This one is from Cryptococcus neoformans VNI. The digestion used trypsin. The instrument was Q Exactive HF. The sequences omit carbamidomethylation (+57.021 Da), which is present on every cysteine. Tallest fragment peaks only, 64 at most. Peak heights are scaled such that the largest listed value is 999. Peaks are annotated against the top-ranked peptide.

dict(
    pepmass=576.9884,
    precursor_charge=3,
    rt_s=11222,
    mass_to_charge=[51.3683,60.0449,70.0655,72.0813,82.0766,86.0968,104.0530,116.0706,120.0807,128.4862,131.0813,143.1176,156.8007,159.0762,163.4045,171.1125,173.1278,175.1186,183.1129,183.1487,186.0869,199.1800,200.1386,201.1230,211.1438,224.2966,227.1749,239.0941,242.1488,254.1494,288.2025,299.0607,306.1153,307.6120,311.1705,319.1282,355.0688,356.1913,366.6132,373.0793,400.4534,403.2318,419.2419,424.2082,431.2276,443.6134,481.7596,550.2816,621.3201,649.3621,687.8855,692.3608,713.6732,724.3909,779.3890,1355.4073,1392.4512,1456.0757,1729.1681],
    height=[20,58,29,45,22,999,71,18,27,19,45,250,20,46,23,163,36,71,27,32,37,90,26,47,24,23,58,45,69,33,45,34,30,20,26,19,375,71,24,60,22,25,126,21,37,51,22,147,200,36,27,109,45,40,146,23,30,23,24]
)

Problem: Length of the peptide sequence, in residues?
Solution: The peptide is 17 residues long.

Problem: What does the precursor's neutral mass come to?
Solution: Take the m/z, subtract 1.00728, multiply what remains by 3, and you get 1727.943 Da.

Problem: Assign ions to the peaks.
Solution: 60.0449 [immonium S] | 70.0655 [immonium P] | 86.0968 [immonium L/I] | 104.0530 [immonium M] | 131.0813 [internal GT-CO] | 143.1176 [a2] | 159.0762 [internal GT] | 171.1125 [b2] | 173.1278 [internal LS-CO] | 175.1186 [y1] | 183.1129 [internal LS-H2O] | 183.1487 [internal PI-CO] | 186.0869 [internal AN] | 199.1800 [internal IL-CO] | 201.1230 [internal LS] | 211.1438 [internal PI] | 227.1749 [internal IL] | 242.1488 [b3] | 288.2025 [y2] | 356.1913 [b4] | 419.2419 [y3] | 550.2816 [y4] | 621.3201 [y5] | 692.3608 [y6] | 724.3909 [b8] | 779.3890 [y7]

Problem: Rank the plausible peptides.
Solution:
* GIANPIGTILSAAMMLR (near certain)